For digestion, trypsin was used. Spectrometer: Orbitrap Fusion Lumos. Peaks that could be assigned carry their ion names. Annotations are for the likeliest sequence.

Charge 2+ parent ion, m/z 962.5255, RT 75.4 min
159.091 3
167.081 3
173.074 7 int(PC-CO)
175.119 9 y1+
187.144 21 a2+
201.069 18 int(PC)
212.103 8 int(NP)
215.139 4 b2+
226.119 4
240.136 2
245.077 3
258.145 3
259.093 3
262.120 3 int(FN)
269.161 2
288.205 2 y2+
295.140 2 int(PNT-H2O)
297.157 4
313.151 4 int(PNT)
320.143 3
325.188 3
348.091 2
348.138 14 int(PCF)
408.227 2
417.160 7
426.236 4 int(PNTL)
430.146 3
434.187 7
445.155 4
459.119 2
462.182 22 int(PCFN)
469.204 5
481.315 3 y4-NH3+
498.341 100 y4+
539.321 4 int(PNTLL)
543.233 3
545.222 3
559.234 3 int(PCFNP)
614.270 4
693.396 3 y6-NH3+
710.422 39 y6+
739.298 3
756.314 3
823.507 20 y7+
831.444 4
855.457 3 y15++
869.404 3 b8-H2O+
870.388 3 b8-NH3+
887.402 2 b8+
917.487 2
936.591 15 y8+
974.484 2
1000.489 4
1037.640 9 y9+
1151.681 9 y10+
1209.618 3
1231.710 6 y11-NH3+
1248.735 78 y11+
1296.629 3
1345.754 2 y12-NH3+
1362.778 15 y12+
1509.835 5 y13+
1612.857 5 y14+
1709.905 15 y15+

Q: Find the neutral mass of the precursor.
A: Mass (neutral) 1923.036 Da, computed as (m/z − 1.00728) × 2.

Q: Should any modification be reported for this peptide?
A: Negative.

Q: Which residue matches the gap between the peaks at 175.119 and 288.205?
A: Difference 113.086, in line with leucine or isoleucine (L/I) (residue mass 113.084).

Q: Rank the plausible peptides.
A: TIPCFNPNTLLPDPLLR [99%]

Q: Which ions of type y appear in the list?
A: y1, y2, y4, y6, y7, y8, y9, y10, y11, y12, y13, y14 and y15.